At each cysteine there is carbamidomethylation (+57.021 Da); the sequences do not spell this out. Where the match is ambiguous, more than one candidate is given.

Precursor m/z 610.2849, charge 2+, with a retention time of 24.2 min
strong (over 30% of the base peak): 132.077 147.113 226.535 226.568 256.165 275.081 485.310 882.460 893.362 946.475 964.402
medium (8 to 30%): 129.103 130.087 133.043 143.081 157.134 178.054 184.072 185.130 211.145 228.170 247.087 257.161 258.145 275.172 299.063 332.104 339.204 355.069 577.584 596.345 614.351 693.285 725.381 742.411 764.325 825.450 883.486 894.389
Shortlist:
1. AALAEANGDMEK (prob. 99%)
Chemical formula: C49H82N14O20S | Precursor error: +0.2 ppm | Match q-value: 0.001 | From protein: Elongation factor Ts (tsf, A0A7V4KC80) | Residues: 24-35
Peak identities: 129.103 -> y1-18, 130.087 -> y1-17, 143.081 -> b2, 147.113 -> y1, 228.170 -> a3, 256.165 -> b3, 258.145 -> y2-18, 693.285 -> y6, 764.325 -> y7, 893.362 -> y8, 964.402 -> y9

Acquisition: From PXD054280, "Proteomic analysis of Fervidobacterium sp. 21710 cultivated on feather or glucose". Conditions of this sample: organism: Fervidobacterium sp; strain: DSM 21710; genome: CP126500. The protease used was trypsin. Measurements were performed with Orbitrap Exploris 480 as the instrument.